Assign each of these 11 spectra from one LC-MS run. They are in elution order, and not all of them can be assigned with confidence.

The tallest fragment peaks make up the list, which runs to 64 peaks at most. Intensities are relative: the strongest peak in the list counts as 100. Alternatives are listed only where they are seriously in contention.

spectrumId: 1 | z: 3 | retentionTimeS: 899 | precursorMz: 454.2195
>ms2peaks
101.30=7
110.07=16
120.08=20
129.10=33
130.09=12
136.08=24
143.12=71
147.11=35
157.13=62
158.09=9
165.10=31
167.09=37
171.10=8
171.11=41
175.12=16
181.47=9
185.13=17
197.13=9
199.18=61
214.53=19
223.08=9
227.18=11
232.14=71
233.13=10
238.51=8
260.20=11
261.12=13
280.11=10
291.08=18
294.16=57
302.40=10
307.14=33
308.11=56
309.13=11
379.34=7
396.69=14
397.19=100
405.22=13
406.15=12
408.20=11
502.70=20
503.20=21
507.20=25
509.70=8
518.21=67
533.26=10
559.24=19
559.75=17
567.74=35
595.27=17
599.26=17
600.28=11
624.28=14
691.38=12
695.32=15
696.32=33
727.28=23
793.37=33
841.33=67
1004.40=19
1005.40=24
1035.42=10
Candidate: LIVH[Carbamidomethyl]NGYC[Carbamidomethyl]DGR - 90%
Error: +1.0 ppm | Intensity explained: 31% | Cleavages seen: 9 of 10 | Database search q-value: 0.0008
Peak labels:
m/z 110.07: imm H
m/z 136.08: imm Y
m/z 158.09: y1-NH3+
m/z 175.12: y1+
m/z 199.18: a2+
m/z 227.18: b2+
m/z 232.14: y2+
m/z 408.20: int. VH[Carbamidomethyl]N
m/z 507.20: y4+
m/z 509.70: y8-NH3++
m/z 518.21: y8++
m/z 567.74: y9++
m/z 624.28: y10++
m/z 691.38: b6+
m/z 727.28: y6+
m/z 841.33: y7+
m/z 1035.42: y8+

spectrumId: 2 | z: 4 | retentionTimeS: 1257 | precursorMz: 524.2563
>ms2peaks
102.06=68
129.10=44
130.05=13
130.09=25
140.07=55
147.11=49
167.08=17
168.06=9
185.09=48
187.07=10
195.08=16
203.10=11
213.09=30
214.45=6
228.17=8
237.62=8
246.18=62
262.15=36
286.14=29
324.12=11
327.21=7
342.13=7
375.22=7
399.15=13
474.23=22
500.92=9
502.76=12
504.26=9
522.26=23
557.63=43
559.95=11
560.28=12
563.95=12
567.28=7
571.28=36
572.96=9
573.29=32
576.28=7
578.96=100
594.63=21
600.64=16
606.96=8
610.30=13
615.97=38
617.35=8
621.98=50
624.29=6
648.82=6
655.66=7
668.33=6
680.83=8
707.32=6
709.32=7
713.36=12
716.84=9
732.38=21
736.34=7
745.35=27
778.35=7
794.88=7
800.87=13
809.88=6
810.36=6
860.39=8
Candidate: ETEGLRQEM[Oxidation]SK[Carbamidomethyl]DLEEVK - 70%
Peak labels:
m/z 102.06: a1+
m/z 129.10: y1-H2O+
m/z 130.09: y1-NH3+
m/z 147.11: y1+
m/z 187.07: int. EG
m/z 203.10: a2+
m/z 213.09: b2-H2O+
m/z 228.17: y2-H2O+
m/z 246.18: y2+
m/z 327.21: int. GLR
m/z 342.13: b3-H2O+
m/z 375.22: y3+
m/z 399.15: b4-H2O+
m/z 502.76: y8++
m/z 504.26: y4+
m/z 522.26: y12+++
m/z 559.95: y13+++
m/z 567.28: y9-H2O++
m/z 576.28: y9++
m/z 578.96: y14+++
m/z 617.35: y5+
m/z 621.98: y15+++
m/z 655.66: y16+++
m/z 668.33: b6-H2O+
m/z 732.38: y6+
m/z 860.39: b14++

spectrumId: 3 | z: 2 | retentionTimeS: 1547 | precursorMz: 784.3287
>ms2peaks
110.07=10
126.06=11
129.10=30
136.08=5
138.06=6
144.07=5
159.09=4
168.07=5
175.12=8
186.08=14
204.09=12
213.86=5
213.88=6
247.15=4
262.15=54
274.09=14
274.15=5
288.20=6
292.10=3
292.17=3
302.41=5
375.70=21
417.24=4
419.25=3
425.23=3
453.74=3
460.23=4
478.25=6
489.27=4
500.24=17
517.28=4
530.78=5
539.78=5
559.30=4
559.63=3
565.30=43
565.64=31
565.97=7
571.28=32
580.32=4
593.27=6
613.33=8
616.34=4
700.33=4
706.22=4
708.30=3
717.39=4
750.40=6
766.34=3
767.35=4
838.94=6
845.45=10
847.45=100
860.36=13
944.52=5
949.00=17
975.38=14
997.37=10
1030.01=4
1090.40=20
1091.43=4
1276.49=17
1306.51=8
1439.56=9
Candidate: KYWN[Deamidated]DC[Carbamidomethyl]EPPDSR - 99%
Error: +1.2 ppm | Intensity explained: 32% | Cleavages seen: 9 of 11 | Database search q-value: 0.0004
Peak labels:
m/z 136.08: imm Y
m/z 159.09: imm W
m/z 175.12: y1+
m/z 262.15: y2+
m/z 274.15: b2-H2O+
m/z 292.17: b2+
m/z 460.23: b3-H2O+
m/z 478.25: b3+
m/z 571.28: y5+
m/z 593.27: b4+
m/z 700.33: y6+
m/z 708.30: b5+
m/z 860.36: y7+
m/z 975.38: y8+
m/z 997.37: b7+
m/z 1090.40: y9+
m/z 1276.49: y10+
m/z 1306.51: b10+
m/z 1439.56: y11+

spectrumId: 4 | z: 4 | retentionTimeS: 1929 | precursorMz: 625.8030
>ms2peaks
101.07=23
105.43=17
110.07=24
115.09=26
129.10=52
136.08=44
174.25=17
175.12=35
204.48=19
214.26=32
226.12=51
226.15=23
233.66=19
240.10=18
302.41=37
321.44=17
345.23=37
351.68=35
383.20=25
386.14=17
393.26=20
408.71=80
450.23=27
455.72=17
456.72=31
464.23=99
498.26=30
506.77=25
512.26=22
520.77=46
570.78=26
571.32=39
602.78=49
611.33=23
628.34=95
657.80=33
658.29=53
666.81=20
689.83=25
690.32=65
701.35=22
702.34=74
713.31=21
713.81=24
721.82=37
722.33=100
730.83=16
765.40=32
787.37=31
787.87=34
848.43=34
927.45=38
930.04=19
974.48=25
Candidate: KPK[Carbamidomethyl]MC[Carbamidomethyl]PQLQQYEM[Oxidation]HGPEGLR - 65%
Peak labels:
m/z 101.07: imm Q
m/z 110.07: imm H
m/z 136.08: imm Y
m/z 175.12: y1+
m/z 226.12: int. PQ
m/z 226.15: b2+
m/z 345.23: y3+
m/z 351.68: b5++
m/z 383.20: y7++
m/z 393.26: b3-H2O+
m/z 455.72: b7-NH3++
m/z 456.72: y8++
m/z 464.23: b7++
m/z 512.26: b8-NH3++
m/z 520.77: b8++
m/z 570.78: y10-CH4SO++
m/z 571.32: y5+
m/z 602.78: y10++
m/z 628.34: y6+
m/z 657.80: y11-H2O++
m/z 658.29: y11-NH3++
m/z 666.81: y11++
m/z 702.34: b5+
m/z 721.82: y12-H2O++
m/z 722.33: y12-NH3++
m/z 730.83: y12++
m/z 765.40: y7+
m/z 787.37: y13++
m/z 787.87: y13++ iso1
m/z 848.43: y8-CH4SO+
m/z 927.45: b7+

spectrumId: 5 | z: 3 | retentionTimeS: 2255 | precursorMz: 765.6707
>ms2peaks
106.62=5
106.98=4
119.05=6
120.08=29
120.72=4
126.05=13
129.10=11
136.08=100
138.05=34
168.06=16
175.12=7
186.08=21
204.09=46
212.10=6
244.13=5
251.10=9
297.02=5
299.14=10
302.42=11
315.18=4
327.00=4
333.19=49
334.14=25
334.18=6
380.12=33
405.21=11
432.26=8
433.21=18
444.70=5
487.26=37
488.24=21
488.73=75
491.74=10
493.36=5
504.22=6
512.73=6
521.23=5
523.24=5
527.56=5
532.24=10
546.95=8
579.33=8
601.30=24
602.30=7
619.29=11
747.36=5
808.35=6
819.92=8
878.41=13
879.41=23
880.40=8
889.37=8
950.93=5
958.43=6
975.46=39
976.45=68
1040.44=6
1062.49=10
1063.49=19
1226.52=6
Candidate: FN[Deamidated]KN[Deamidated]NEGTYYSPNYNPQSR - 15%; else FN[Deamidated]KNN[Deamidated]EGTYYSPNYNPQSR - 15%; else FN[Deamidated]KNNEGTYYSPN[Deamidated]YNPQSR - 15%; else FNKN[Deamidated]N[Deamidated]EGTYYSPNYNPQSR - 10%
Peak labels, assuming the first:
m/z 120.08: imm F
m/z 136.08: imm Y
m/z 175.12: y1+
m/z 244.13: y4++
m/z 487.26: y4+
m/z 488.24: y8++
m/z 523.24: y9-NH3++
m/z 601.30: y5+
m/z 878.41: y7+
m/z 889.37: b8-H2O+
m/z 958.43: y8-NH3+
m/z 975.46: y8+
m/z 1062.49: y9+

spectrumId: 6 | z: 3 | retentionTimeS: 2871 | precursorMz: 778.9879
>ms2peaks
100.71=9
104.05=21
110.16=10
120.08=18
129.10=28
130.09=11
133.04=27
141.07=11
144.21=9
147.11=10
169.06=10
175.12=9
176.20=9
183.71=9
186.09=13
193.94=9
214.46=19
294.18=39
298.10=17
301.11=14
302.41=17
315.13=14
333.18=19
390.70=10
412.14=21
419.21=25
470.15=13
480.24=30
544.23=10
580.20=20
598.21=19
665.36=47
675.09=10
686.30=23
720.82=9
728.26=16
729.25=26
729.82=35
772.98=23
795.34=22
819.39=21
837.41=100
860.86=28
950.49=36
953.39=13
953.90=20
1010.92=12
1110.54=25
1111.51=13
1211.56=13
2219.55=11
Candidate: QGEN[Deamidated]GQMMSC[Carbamidomethyl]TC[Carbamidomethyl]LGN[Deamidated]GKGEFK - 95%
Error: +1.4 ppm | Intensity explained: 83% | Cleavages seen: 16 of 20
Peak labels:
m/z 104.05: imm M
m/z 120.08: imm F
m/z 129.10: y1-H2O+
m/z 130.09: y1-NH3+
m/z 133.04: imm C(cam)
m/z 147.11: y1+
m/z 169.06: b2-NH3+
m/z 186.09: b2+
m/z 294.18: y2+
m/z 298.10: b3-NH3+
m/z 301.11: int. N[Deamidated]GQ
m/z 315.13: b3+
m/z 333.18: y6++
m/z 390.70: y7++
m/z 412.14: b4-H2O+
m/z 419.21: y8++
m/z 470.15: b5-NH3+
m/z 480.24: y4+
m/z 598.21: b6-NH3+
m/z 665.36: y6+
m/z 686.30: y12++
m/z 720.82: y13-H2O++
m/z 728.26: b7-H2O+
m/z 729.25: b7-NH3+
m/z 729.82: y13++
m/z 772.98: precursor-H2O+++
m/z 795.34: y14++
m/z 819.39: y8-H2O+
m/z 837.41: y8+
m/z 860.86: y15++
m/z 950.49: y9+
m/z 953.39: y17++
m/z 953.90: y17++ iso1
m/z 1010.92: y18++
m/z 1110.54: y10+
m/z 1211.56: y11+

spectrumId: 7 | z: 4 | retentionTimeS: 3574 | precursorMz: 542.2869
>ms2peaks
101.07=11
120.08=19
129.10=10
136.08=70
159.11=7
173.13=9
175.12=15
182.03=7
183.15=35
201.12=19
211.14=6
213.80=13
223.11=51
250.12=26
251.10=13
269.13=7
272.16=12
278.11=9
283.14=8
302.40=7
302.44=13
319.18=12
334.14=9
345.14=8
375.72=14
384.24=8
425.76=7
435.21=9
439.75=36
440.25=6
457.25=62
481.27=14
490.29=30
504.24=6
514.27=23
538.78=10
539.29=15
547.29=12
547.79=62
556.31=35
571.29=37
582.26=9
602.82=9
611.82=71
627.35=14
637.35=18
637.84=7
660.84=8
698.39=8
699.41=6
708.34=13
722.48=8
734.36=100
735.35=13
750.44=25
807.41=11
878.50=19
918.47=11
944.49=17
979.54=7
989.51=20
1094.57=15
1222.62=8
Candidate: [Delta:H(2)C(2)]-RGHLFLQTDQPIYNPGQR - 40%
Peak labels:
m/z 101.07: imm Q
m/z 120.08: imm F
m/z 136.08: imm Y
m/z 175.12: y1+
m/z 183.15: int. PI-CO
m/z 211.14: int. PI
m/z 250.12: int. YN-CO
m/z 269.13: int. NPG
m/z 278.11: int. YN
m/z 283.14: int. PGQ
m/z 319.18: b5++
m/z 345.14: int. QTD
m/z 375.72: b6++
m/z 439.75: b7++
m/z 457.25: y4+
m/z 481.27: b8-H2O++
m/z 490.29: b4+
m/z 538.78: b9-H2O++
m/z 539.29: b9-NH3++
m/z 547.79: b9++
m/z 571.29: y5+
m/z 602.82: b10-H2O++
m/z 611.82: b10++
m/z 637.35: b5+
m/z 734.36: y6+
m/z 750.44: b6+
m/z 878.50: b7+
m/z 944.49: y8+
m/z 979.54: b8+
m/z 1094.57: b9+
m/z 1222.62: b10+

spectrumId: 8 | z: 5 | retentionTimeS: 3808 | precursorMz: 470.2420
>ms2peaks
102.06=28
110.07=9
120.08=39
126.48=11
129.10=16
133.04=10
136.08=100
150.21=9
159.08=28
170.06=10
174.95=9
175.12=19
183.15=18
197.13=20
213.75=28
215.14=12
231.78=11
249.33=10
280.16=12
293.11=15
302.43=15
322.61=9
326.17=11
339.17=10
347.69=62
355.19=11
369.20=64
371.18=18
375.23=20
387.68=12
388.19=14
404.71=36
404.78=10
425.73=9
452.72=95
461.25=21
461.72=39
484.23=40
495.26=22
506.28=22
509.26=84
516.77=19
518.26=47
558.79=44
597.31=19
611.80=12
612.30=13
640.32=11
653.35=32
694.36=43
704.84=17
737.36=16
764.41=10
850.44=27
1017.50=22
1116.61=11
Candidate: EGAIHREELVYELNPLDH[Carbamidomethyl]R - 75%
Peak labels:
m/z 102.06: a1+
m/z 110.07: imm H
m/z 136.08: imm Y
m/z 159.08: a2+
m/z 175.12: y1+
m/z 293.11: int. YE
m/z 326.17: int. PLD
m/z 339.17: y5-NH3++
m/z 347.69: y5++
m/z 369.20: y2+
m/z 388.19: b7-H2O++
m/z 404.71: y6++
m/z 452.72: b8-H2O++
m/z 461.25: y7++
m/z 461.72: b8++
m/z 484.23: y3+
m/z 509.26: b9-H2O++
m/z 516.77: y8-H2O++
m/z 518.26: b9++
m/z 558.79: b10-H2O++
m/z 597.31: y4+
m/z 694.36: y5+
m/z 704.84: b12-H2O++

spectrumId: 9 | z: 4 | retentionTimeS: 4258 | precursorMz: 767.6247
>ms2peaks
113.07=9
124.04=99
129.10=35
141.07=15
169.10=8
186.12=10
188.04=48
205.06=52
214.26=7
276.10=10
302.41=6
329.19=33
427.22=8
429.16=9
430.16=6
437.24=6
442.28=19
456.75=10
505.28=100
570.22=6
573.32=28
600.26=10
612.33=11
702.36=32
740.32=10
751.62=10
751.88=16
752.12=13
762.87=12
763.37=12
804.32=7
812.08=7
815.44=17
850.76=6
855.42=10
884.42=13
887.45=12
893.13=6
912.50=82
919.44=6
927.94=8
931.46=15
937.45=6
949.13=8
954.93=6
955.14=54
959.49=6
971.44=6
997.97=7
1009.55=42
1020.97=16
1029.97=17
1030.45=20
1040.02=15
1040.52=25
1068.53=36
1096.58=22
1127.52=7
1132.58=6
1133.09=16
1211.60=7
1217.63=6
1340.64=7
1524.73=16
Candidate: GM[Oxidation]ADQDGLK[Carbamidomethyl]PTIDKPSEDSPPLEMLGPR - 40%; else GM[Oxidation]ADQDGLKPTIDK[Carbamidomethyl]PSEDSPPLEMLGPR - 30%
Peak labels, assuming the first:
m/z 141.07: b2-CH4SO+
m/z 205.06: b2+
m/z 276.10: b3+
m/z 329.19: y3+
m/z 427.22: int. PTID
m/z 429.16: int. PSED
m/z 430.16: int. ADQD
m/z 437.24: int. PPLE
m/z 442.28: y4+
m/z 456.75: y8++
m/z 505.28: y9++
m/z 573.32: y5+
m/z 702.36: y6+
m/z 740.32: b8-CH4SO+
m/z 751.62: precursor-CH4SO++++
m/z 751.88: precursor-CH4SO++++ iso1
m/z 752.12: precursor-CH4SO++++ iso2
m/z 762.87: y14++
m/z 763.37: precursor-NH3++++
m/z 804.32: b8+
m/z 812.08: y22+++
m/z 815.44: y7+
m/z 855.42: b16-H2O++
m/z 884.42: y16++
m/z 893.13: y24+++
m/z 912.50: y8+
m/z 931.46: y25+++
m/z 955.14: y26+++
m/z 1009.55: y9+
m/z 1020.97: b19-H2O++
m/z 1029.97: b19++
m/z 1040.02: y19++
m/z 1040.52: y19++ iso1
m/z 1096.58: y10+
m/z 1132.58: y20++
m/z 1133.09: y20++ iso1
m/z 1211.60: y11+
m/z 1217.63: y22++
m/z 1340.64: y12+
m/z 1524.73: y14+

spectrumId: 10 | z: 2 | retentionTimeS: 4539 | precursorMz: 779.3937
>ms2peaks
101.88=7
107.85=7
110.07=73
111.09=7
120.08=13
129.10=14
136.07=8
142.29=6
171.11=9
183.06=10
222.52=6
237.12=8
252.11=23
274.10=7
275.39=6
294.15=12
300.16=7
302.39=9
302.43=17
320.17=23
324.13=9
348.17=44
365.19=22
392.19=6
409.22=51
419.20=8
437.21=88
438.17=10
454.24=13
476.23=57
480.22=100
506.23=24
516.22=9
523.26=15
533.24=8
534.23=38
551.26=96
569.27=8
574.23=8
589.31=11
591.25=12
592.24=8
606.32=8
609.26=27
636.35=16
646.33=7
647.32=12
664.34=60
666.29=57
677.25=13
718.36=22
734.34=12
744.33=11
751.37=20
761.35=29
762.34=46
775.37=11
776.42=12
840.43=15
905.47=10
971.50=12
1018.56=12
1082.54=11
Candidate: LNHQ[Ammonia-loss]LEGLTFQM[Oxidation]K - 30%; else LN[Ammonia-loss]HQLEGLTFQM[Oxidation]K - 25%
Peak labels, assuming the first:
m/z 110.07: imm H
m/z 120.08: imm F
m/z 129.10: y1-H2O+
m/z 294.15: y2+
m/z 300.16: int. LEG
m/z 348.17: b3-NH3+
m/z 365.19: b3+
m/z 476.23: b4+
m/z 569.27: y4+
m/z 589.31: b5+
m/z 606.32: y5-CH4SO+
m/z 718.36: b6+
m/z 775.37: b7+
m/z 840.43: y7+
m/z 905.47: y8-CH4SO+
m/z 971.50: b9-H2O+
m/z 1018.56: y9-CH4SO+
m/z 1082.54: y9+

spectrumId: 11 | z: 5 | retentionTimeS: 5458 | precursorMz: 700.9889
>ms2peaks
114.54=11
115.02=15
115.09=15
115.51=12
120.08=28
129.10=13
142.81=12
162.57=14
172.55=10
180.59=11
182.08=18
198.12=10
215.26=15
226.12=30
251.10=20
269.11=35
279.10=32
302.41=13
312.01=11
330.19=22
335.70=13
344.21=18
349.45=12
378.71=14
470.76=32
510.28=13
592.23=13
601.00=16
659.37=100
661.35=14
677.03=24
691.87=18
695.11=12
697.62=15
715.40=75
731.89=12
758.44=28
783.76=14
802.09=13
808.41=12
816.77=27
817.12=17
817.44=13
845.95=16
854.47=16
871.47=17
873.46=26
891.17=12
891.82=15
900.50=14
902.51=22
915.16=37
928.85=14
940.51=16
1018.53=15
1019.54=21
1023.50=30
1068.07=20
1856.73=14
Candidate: KKTDELPQLVTLPHPNLH[Carbamidomethyl]GPEILDVPSTVQK - 15%; else KKTDELPQLVTLPH[Carbamidomethyl]PNLHGPEILDVPSTVQK - 15%
Peak labels, assuming the first:
m/z 129.10: b2++
m/z 330.19: y6++
m/z 470.76: b8++
m/z 659.37: y6+
m/z 691.87: y13++
m/z 715.40: b6+
m/z 758.44: y7+
m/z 783.76: y21+++
m/z 816.77: y22+++
m/z 854.47: y23+++
m/z 873.46: y8+
m/z 915.16: b24+++
m/z 940.51: b8+
m/z 1019.54: y18++
m/z 1068.07: y19++

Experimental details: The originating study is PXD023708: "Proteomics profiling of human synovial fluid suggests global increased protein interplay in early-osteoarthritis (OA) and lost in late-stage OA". Sample species: Homo sapiens. Sample details: material: synovial fluid; clinical group: knee osteoarthritis. Cleaved with trypsin. For these measurements the instrument was Q Exactive HF-X and fragmentation was done by HCD.